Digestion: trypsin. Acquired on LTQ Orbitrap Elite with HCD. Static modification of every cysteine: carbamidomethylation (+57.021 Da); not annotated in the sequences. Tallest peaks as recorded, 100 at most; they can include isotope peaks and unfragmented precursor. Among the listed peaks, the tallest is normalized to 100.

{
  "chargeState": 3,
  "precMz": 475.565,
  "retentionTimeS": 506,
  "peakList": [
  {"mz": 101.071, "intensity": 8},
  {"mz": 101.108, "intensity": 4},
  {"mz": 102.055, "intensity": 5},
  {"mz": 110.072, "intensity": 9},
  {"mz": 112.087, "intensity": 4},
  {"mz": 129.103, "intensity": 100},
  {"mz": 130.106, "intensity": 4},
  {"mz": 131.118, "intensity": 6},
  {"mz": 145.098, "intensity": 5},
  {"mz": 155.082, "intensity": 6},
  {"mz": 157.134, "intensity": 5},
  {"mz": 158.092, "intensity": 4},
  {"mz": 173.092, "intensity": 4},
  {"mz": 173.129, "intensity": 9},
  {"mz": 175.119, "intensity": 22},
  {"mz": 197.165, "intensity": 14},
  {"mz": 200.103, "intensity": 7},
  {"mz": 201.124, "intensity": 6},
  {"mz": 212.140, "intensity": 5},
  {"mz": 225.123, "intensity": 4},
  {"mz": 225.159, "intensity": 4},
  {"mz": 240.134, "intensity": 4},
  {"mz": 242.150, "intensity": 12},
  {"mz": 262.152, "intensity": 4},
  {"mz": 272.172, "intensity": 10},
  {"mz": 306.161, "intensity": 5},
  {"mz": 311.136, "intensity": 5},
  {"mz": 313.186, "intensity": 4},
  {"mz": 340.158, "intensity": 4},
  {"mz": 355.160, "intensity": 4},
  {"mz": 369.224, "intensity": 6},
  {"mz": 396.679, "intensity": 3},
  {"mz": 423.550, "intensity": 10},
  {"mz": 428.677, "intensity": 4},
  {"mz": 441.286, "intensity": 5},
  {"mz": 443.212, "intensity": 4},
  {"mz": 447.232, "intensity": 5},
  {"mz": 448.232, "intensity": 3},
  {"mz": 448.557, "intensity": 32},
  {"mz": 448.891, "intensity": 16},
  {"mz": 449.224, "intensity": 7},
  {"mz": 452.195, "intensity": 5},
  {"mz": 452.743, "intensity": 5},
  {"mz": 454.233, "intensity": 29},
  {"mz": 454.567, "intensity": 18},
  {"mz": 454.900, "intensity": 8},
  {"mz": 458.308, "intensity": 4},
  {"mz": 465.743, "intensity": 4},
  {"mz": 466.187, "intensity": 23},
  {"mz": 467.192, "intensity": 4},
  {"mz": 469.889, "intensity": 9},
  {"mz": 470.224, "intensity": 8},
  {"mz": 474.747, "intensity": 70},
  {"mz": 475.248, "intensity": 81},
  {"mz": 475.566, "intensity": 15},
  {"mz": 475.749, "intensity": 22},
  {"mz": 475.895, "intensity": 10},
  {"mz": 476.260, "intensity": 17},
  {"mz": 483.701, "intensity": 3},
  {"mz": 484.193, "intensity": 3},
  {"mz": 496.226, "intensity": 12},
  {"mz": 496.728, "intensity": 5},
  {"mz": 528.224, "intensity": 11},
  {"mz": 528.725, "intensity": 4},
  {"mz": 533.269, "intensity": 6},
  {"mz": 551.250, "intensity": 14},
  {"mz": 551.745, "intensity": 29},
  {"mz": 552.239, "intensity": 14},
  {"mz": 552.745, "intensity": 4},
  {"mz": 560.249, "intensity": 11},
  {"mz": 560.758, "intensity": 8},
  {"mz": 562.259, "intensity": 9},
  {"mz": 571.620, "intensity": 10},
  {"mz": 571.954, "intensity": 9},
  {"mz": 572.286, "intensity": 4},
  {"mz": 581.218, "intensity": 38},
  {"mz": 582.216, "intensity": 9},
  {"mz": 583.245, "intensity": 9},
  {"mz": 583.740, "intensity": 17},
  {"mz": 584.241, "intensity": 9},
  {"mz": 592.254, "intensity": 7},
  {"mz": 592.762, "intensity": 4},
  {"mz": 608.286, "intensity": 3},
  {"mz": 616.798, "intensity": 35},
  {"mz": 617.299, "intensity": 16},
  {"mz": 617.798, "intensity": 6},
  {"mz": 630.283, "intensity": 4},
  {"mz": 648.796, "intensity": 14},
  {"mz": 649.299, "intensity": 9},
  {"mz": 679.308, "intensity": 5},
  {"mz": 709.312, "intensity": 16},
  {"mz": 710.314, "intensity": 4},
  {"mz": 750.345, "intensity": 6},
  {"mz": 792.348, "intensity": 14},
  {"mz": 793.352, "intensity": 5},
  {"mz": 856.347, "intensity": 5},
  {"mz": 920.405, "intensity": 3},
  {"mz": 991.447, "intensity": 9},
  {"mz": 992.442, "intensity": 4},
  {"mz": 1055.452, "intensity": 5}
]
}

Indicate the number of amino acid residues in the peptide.
It contains 11 residues.

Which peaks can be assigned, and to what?
175.12 [y1]; 306.16 [y2]; 466.19 [y3]; 581.22 [y4]; 709.31 [y5]; 355.16 [y5^2]; 856.35 [y6]; 428.68 [y6^2]; 1055.45 [y8]; 528.22 [y8^2]; 592.25 [y9^2]; 648.80 [y10^2]; 441.29 [b4]; 158.09 [y1-17]; 792.35 [y6-64]; 396.68 [y6-64^2]; 920.41 [y7-64]; 483.70 [y7-18^2]; 484.19 [y7-17^2]; 991.45 [y8-64]; 496.23 [y8-64^2]; 583.25 [y9-18^2]; 583.74 [y9-17^2]; 616.80 [y10-64^2]; 225.16 [b2-17]; 212.14 [b4-18^2]; 101.11 [a1]; 454.23 [parent-64^3]; 469.89 [parent-17^3]; 475.57 [parent^3]; 313.19 [LQA internal]; 101.07 [Q immonium]; 112.09 [R-17 immonium]; 454.57 [parent-64^3+i]; 454.90 [parent-64^3+2i]; 467.19 [y3+i]; 470.22 [parent-17^3+i]; 496.73 [y8-64^2+i]; 528.73 [y8^2+i]; 582.22 [y4+i]; 584.24 [y9-17^2+i]; 617.30 [y10-64^2+i]; 617.80 [y10-64^2+2i]; 649.30 [y10^2+i]; 710.31 [y5+i]; 793.35 [y6-64+i]; 992.44 [y8-64+i]

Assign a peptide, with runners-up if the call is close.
{"KLQAQM(+15.99)KDCMR": 0.99}

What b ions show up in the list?
b4.